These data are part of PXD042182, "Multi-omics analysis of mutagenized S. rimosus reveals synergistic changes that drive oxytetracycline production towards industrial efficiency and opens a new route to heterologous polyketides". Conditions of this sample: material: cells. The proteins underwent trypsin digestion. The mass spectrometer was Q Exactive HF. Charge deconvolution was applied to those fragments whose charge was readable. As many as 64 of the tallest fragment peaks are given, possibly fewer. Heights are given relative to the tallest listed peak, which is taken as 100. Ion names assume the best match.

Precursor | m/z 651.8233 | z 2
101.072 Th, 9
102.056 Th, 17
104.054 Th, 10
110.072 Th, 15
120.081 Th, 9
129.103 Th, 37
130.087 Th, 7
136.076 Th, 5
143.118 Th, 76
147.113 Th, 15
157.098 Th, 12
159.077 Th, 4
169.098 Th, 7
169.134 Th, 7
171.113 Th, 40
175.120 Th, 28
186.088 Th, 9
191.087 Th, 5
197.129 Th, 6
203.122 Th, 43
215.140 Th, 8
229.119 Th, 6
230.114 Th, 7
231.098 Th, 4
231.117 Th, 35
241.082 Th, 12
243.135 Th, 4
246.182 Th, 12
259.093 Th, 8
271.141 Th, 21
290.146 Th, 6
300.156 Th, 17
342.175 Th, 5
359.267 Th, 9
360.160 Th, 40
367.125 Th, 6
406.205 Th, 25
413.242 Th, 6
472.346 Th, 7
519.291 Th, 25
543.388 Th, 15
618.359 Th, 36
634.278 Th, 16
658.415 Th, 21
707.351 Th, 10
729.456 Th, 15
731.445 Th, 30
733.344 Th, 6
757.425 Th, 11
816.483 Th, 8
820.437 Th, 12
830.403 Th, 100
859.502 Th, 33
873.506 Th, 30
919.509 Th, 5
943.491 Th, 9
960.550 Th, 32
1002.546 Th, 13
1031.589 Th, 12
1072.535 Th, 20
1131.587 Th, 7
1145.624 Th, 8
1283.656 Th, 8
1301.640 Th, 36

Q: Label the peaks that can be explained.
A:
m/z 102.06: immonium E
m/z 104.05: immonium M
m/z 175.12: y(1)
m/z 203.12: a(2)
m/z 231.12: b(2)
m/z 290.15: y(2)
m/z 360.16: b(3)
m/z 634.28: y(6)
m/z 733.34: y(7)
m/z 830.40: y(8)
m/z 943.49: y(9)
m/z 1072.54: y(10)

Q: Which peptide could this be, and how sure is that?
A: MVELPVGASEDR
How sure: firm
Next best: none